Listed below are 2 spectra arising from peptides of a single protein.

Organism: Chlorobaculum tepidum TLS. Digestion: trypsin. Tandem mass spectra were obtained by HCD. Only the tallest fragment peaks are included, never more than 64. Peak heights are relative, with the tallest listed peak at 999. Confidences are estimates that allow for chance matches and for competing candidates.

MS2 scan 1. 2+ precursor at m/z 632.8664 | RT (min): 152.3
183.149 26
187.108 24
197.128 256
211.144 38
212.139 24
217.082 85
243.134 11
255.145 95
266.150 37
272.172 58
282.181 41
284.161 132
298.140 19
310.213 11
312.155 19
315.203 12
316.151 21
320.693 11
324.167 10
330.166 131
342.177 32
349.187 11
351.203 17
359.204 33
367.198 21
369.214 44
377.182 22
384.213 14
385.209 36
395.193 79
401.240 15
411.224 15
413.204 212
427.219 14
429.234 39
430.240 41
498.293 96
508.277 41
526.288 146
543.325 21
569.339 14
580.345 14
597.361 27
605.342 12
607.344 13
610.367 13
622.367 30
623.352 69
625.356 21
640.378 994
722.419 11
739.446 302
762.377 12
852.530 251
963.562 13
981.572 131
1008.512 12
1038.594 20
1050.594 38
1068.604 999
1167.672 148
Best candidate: PVSELVPLASPR
Reliability: 0.99
Competing matches: none in contention
Assigned peaks:
- 1068.604: y10
- 640.378: y6
- 739.446: y7
- 197.128: b2
- 852.530: y8
- 413.204: b4
- 1167.672: y11
- 526.288: b5
- 284.161: b3
- 981.572: y9
- 330.166: SEL internal
- 498.293: a5
- 255.145: y2-NH3
- 217.082: SE internal
- 395.193: b4-H2O
- 623.352: y6-NH3
- 272.172: y2
- 369.214: PLAS internal
- 430.240: y4
- 508.277: b5-H2O
- 282.181: PLA internal
- 429.234: VSEL internal
- 211.144: PL internal
- 1050.594: y10-H2O
- 266.150: b3-H2O
- 385.209: a4
- 359.204: y3
- 342.177: y3-NH3
- 622.367: y6-H2O
- 597.361: a6
- 183.149: PL-CO internal
- 187.108: VS internal
- 316.151: VSE internal
- 543.325: y5
- 625.356: b6
- 312.155: SEL-H2O internal
- 298.140: VSE-H2O internal
- 963.562: y9-H2O
- 607.344: b6-H2O
- 243.134: EL internal
- 320.693: y6++
- 310.213: LVP internal

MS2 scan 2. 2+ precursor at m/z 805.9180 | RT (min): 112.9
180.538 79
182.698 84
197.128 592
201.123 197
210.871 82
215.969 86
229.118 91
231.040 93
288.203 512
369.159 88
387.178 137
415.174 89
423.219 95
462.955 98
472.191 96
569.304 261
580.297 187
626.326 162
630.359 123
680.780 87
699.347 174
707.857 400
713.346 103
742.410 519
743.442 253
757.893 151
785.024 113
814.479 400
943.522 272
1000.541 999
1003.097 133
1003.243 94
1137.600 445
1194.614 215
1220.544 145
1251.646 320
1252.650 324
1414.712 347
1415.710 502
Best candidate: PVYGGHGEALNVELR
Reliability: 0.99
Competing matches: none in contention
Assigned peaks:
- 1000.541: y9
- 197.128: b2
- 288.203: y2
- 1415.710: y13 isotope
- 1137.600: y10
- 814.479: y7
- 707.857: y13++
- 1414.712: y13
- 1252.650: y12 isotope
- 1251.646: y12
- 943.522: y8
- 569.304: y10++
- 743.442: y6
- 201.123: VE-CO internal
- 699.347: y13-NH3++
- 626.326: y12++
- 630.359: y5
- 229.118: VE internal
- 415.174: YGGH internal

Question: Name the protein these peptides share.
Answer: Aspartate-semialdehyde dehydrogenase (asd, Q8KB62).

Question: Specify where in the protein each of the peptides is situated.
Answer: PVSELVPLASPR (32-43), PVYGGHGEALNVELR (240-254).

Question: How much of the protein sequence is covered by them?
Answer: Coverage by residue: 27 of 338 (8%).